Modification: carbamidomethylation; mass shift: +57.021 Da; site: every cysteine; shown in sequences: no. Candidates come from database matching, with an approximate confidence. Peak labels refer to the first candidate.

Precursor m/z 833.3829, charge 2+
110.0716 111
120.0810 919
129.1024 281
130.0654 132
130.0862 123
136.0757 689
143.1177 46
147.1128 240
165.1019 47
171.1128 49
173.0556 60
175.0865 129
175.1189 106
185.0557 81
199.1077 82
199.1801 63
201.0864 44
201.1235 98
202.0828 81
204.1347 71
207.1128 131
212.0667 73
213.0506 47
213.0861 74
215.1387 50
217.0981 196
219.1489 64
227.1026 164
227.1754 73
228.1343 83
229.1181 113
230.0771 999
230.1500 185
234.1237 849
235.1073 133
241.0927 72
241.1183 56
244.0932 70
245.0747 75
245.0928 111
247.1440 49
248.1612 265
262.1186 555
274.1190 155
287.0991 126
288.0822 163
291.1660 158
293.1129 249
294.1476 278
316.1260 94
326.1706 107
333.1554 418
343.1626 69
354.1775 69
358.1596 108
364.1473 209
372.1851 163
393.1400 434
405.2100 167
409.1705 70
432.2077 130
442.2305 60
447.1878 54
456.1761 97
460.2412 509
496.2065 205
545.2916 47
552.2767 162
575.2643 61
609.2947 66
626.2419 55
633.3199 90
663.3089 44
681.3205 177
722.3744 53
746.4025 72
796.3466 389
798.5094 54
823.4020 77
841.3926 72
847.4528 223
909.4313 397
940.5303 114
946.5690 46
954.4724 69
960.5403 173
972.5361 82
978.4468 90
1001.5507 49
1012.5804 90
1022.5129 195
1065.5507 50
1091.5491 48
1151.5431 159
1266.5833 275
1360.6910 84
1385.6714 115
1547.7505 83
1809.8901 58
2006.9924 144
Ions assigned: 120.0810 F immonium; 129.1024 y1-18; 130.0862 y1-17; 147.1128 y1; 173.0556 b2; 202.0828 a3; 204.1347 y2; 212.0667 b3-18; 228.1343 internal-GGL; 230.0771 b3; 287.0991 b4; 291.1660 y3; 343.1626 internal-DGGL; 358.1596 internal-LDE; 405.2100 y4; 552.2767 y5; 626.2419 b7-18; 663.3089 y6-18; 681.3205 y6; 796.3466 y7; 909.4313 y8; 1022.5129 y9; 1266.5833 y11
Top hit: GDGGLDELIDEFNSGK
Match confidence: 99%
PTMs: none | Molecular formula: C70H108N18O29 | Monoisotopic mass: 1664.7530 Da | Precursor mass error: -1.0 ppm | Bonds covered: 13 of 15 | Neutral mass: 1664.751 Da | Order taken from the database: G1-D2, D6-E7

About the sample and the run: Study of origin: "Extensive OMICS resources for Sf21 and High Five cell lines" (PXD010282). The study's record names Spodoptera frugiperda and Trichoplusia ni. Conditions of this sample: strain: Sf21; material: cells; extract: tryptic peptides, high pH reversed-phase prefractionated; method: MaxQuant Andromeda peak list, HCD FTMS. The proteins underwent trypsin digestion. Fragment peaks have been charge-reduced to 1+ wherever their charge could be determined.